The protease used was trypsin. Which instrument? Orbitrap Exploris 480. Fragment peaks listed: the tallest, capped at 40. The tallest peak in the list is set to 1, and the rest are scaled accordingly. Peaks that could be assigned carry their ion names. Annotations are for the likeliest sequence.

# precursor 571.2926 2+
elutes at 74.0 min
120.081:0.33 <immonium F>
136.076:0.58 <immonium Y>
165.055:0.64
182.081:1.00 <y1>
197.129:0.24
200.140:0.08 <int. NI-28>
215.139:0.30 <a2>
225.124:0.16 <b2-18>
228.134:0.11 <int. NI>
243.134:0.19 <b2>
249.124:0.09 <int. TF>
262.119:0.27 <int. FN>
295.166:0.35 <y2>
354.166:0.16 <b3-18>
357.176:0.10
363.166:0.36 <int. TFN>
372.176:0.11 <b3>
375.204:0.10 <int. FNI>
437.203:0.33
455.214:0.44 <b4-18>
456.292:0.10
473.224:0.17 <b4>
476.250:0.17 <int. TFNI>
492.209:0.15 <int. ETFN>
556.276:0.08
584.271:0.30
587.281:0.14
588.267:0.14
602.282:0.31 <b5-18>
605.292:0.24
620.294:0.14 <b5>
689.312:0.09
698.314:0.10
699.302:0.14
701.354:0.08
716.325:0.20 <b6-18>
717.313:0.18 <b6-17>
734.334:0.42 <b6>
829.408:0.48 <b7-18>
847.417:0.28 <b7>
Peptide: ELETFNILY, secure, 99%
PTMs: none
Formula: C54H80N10O17
Precursor error: +0.3 ppm
Matched intensity: 72%
Bond coverage: 7 of 8
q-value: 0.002
Measured neutral mass: 1140.571 Da
Termini: one end was not made by the enzyme
Residues the ladder does not order: E1-L2